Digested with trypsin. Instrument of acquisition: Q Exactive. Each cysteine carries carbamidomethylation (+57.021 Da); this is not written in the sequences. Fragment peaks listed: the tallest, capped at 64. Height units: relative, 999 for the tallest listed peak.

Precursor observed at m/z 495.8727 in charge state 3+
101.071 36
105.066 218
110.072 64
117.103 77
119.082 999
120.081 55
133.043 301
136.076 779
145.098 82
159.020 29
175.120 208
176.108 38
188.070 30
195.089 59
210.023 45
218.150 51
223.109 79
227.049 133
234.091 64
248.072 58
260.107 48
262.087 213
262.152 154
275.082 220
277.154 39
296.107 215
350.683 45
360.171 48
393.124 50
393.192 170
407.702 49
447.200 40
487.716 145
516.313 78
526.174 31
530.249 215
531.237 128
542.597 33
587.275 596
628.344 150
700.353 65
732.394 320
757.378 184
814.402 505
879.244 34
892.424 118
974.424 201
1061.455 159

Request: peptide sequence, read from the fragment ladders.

The precursor appears at m/z 495.8727 with charge 3+; its neutral mass is 1484.596 Da.

y series from the C-terminal end, starting value H2O + H+ (19.018):
y1 175.120: +156.102 = R
y2 262.152: +87.032 = S
y3 393.192: +131.040 = M
y4 530.249: +137.057 = H
y5 587.275: +57.026 = G
y6 700.353: +113.078 = L/I
y7 757.378: +57.025 = G
y8 814.402: +57.024 = G
y9 974.424: +160.022 = C(+57.02)
y10 1061.455: +87.031 = S
Taking the last y ion from MH+ leaves 424.15 = a gap (residues unknown)

Combined: <gap 424.15>SCGGLGHMSR. These steps give only the mass of each gap. Mass does not tell L from I, so L stands for either.

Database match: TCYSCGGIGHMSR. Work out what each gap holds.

424.15: TC[+57.0215]Y, 424.142 by calculation
Calculated mass 1484.596 Da; observed 1484.596 Da.

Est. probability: 99%
What each peak is: 110.072 -> imm H; 133.043 -> imm C(cam); 136.076 -> imm Y; 175.120 -> y1; 195.089 -> internal-GH; 234.091 -> a2; 248.072 -> internal-SC; 262.087 -> b2; 262.152 -> y2; 275.082 -> internal-CGG; 350.683 -> y6^2; 393.192 -> y3; 407.702 -> y8^2; 487.716 -> y9^2; 530.249 -> y4; 531.237 -> y10^2; 587.275 -> y5; 700.353 -> y6; 757.378 -> y7; 814.402 -> y8; 974.424 -> y9; 1061.455 -> y10